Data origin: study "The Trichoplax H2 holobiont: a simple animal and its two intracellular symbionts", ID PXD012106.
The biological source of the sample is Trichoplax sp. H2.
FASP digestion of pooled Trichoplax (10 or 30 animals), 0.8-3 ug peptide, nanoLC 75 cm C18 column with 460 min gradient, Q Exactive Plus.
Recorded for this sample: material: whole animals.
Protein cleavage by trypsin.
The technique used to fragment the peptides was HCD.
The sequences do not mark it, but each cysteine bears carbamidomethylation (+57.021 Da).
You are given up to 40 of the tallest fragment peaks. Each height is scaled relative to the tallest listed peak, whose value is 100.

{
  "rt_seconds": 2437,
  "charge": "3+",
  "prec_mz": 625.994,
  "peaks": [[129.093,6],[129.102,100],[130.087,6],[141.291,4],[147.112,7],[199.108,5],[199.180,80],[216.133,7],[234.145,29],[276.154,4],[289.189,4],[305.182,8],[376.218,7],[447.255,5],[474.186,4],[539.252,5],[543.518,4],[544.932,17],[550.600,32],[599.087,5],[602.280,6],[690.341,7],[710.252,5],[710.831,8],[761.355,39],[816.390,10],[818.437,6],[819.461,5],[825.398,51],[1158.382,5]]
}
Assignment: LIKTEQDTEKENAAASK [very high]
Modifications: none | Chemical formula: C78H134N22O31 | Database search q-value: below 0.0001 | Order taken from the database: E5-E9, E11-N12
Marked peaks:
y1+: 147.11
y2+: 234.15
y3+: 305.18
y4+: 376.22
y5+: 447.26
y7+: 690.34
y8+: 818.44
y13++: 710.83
y14++: 761.36
y15++: 825.40
y15+++: 550.60
y1-H2O+: 129.10
y1-NH3+: 130.09
y2-H2O+: 216.13
y15-H2O++: 816.39
a2+: 199.18
int(TEQD): 474.19